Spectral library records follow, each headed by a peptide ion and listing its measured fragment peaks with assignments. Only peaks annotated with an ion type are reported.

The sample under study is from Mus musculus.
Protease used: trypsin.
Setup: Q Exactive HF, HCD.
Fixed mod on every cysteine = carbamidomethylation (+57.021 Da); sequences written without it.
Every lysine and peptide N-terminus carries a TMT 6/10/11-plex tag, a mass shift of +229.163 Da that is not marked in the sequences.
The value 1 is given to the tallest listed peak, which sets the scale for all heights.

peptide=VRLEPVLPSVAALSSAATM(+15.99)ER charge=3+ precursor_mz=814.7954
<pre>
158.09:0.05 (y1-NH3)
175.12:0.50 (y1)
230.17:0.56 (whole tag)
242.15:0.05 (VAA internal)
256.17:0.18 (AAL internal)
258.15:0.04 (SVA internal)
266.15:0.32 (PSV-H2O internal)
280.17:0.06 (LPS-H2O internal)
284.16:0.31 (PSV internal)
298.18:0.04 (LPS internal)
304.16:0.17 (y2)
355.20:0.22 (PSVA internal)
364.24:0.18 (b4^2+)
412.76:0.35 (b5^2+)
462.30:0.25 (b6^2+)
468.31:0.08 (b2-NH3)
485.34:0.06 (b2)
488.25:0.04 (y4-CH4SO)
518.84:0.36 (b7^2+)
552.24:0.04 (y4)
559.28:0.16 (y5-CH4SO)
567.36:0.08 (b8^2+)
581.40:0.07 (b3-NH3)
601.88:0.26 (b9-H2O^2+)
602.38:0.29 (b9-H2O^2+ iso1)
610.88:0.46 (b9^2+)
623.28:0.06 (y5)
630.32:0.22 (y6-CH4SO)
651.41:0.05 (b10-H2O^2+)
694.32:0.08 (y6)
695.93:0.05 (b11^2+)
699.47:0.05 (a4)
710.44:0.23 (b4-NH3)
717.35:0.42 (y7-CH4SO)
727.47:0.27 (b4)
804.39:1.00 (y8-CH4SO)
868.38:0.25 (y8)
895.59:0.45 (a6)
906.56:0.21 (b6-NH3)
917.47:0.51 (y9-CH4SO)
923.59:0.46 (b6)
988.51:0.45 (y10-CH4SO)
1008.68:0.73 (a7)
1019.64:0.05 (b7-NH3)
1036.67:0.55 (b7)
1059.54:0.46 (y11-CH4SO)
1192.76:0.15 (a9)
1202.75:0.06 (b9-H2O)
1203.74:0.06 (b9-H2O iso1)
1220.76:0.14 (b9)
1221.76:0.19 (b9 iso1)
1342.69:0.20 (y14-CH4SO)
1343.70:0.27 (y14-CH4SO iso1)
</pre>
Posterior probability: 0.99

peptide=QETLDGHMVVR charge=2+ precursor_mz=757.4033
<pre>
158.09:0.07 (y1-NH3)
167.09:0.11 (GH-CO internal)
171.15:0.01 (VV-CO internal)
175.12:0.51 (y1)
195.09:0.17 (GH internal)
199.14:0.03 (VV internal)
203.12:0.05 (MV-CO internal)
230.17:0.58 (whole tag)
231.12:0.05 (MV internal)
257.16:0.09 (y2-NH3)
269.11:0.06 (HM internal)
274.19:0.07 (y2)
310.11:0.05 (DGH internal)
326.13:0.21 (GHM internal)
330.23:0.21 (a1)
358.23:0.26 (b1)
368.18:0.03 (HMV internal)
373.26:0.06 (y3)
425.20:0.15 (GHMV internal)
441.16:0.03 (DGHM internal)
459.28:0.09 (a2)
487.27:0.20 (b2)
504.30:0.07 (y4)
505.76:0.22 (b7^2+)
560.32:0.04 (a3)
570.31:0.03 (b3-H2O)
571.28:0.03 (b8^2+)
588.32:0.16 (b3)
641.36:0.05 (y5)
673.41:0.02 (a4)
681.35:0.03 (y6-NH3)
683.39:0.02 (b4-H2O)
698.38:1.00 (y6)
701.40:0.08 (b4)
748.89:0.01 (parent-NH3^2+)
796.38:0.03 (y7-NH3)
813.40:0.06 (y7)
816.43:0.33 (b5)
856.43:0.02 (b6-NH3)
873.45:0.57 (b6)
926.49:0.03 (y8)
982.52:0.08 (a7)
1010.51:0.09 (b7)
1027.54:0.09 (y9)
1138.57:0.01 (y10-H2O)
1141.55:0.04 (b8)
1156.58:0.06 (y10)
1240.62:0.01 (b9)
</pre>
Posterior probability: 0.99